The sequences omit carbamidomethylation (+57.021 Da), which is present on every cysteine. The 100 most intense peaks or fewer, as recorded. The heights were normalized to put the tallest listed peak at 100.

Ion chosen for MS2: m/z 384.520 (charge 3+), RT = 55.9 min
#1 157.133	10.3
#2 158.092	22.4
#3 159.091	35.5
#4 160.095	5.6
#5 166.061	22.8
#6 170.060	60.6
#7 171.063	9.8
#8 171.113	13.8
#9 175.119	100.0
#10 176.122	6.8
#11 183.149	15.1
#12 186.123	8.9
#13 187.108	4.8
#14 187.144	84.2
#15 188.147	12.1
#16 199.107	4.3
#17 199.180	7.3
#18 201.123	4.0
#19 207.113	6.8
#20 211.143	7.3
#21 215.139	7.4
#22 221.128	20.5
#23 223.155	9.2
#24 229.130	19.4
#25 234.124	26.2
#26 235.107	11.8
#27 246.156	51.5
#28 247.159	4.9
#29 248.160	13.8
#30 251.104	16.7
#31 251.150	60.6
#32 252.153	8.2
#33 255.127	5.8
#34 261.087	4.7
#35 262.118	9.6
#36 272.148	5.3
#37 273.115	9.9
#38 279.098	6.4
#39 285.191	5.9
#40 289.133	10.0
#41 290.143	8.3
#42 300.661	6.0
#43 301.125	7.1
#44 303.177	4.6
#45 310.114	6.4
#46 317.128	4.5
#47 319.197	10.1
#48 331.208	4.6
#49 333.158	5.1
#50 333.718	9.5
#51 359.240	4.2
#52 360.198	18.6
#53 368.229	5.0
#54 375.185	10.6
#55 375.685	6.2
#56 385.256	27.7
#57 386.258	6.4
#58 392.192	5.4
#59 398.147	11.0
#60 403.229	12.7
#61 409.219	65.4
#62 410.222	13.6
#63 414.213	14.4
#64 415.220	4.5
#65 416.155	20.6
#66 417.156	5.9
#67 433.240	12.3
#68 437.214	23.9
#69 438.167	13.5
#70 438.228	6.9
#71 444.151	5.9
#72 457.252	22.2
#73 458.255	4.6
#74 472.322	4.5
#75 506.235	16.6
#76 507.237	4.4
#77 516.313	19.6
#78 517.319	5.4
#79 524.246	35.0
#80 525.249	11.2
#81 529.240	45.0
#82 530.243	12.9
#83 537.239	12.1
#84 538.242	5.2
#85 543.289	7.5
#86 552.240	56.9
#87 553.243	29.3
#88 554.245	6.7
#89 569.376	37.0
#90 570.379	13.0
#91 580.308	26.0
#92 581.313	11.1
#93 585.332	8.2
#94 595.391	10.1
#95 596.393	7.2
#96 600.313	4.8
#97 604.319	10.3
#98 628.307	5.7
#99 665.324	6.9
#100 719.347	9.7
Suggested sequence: IHYDVDYAR, 0.99
Modifications: none
Theoretical neutral mass: 1150.5407 Da
Bond coverage: 7 of 8
Protein match: FAS1-like dehydratase domain-containing protein (SPO1598, Q5LT16)
Location: 191-199
Species: Ruegeria pomeroyi
Neutral mass: 1150.538 Da
Order not fixed by the main ion series: I1-H2
Explained peaks: [(158.092, "y1-NH3"), (175.119, "y1"), (176.122, "y1 isotope"), (223.155, "a2"), (229.130, "y2-NH3"), (246.156, "y2"), (247.159, "y2 isotope"), (251.150, "b2"), (252.153, "b2 isotope"), (392.192, "y3-NH3"), (409.219, "y3"), (410.222, "y3 isotope"), (414.213, "b3"), (415.220, "b3 isotope"), (416.155, "int(HYD)"), (417.156, "int(HYD) isotope"), (506.235, "y4-H2O"), (507.237, "y4-H2O isotope"), (524.246, "y4"), (525.249, "y4 isotope"), (529.240, "b4"), (530.243, "b4 isotope"), (600.313, "a5"), (628.307, "b5")]
Probably mixed in: DGHQVVLIDR (3+), giving y2 290.143, b3 310.114, y3 403.229, y4 516.313, b5 537.239

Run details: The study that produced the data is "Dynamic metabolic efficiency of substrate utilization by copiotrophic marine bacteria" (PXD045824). Species in the dataset: Alteromonas macleodii and Ruegeria pomeroyi DSS-3. Protein extracts, tryptic digest; trap and C18 Reprosil-Gold nanoLC column, 190 min formic acid/acetonitrile gradient; Orbitrap Fusion, orbitrap MS1 at 240000 resolution, data-dependent ion-trap MS/MS, label-free. Recorded for this sample: strain: DSS-3; material: cells; medium: acetate. The digesting enzyme was trypsin. The data come from Orbitrap Fusion.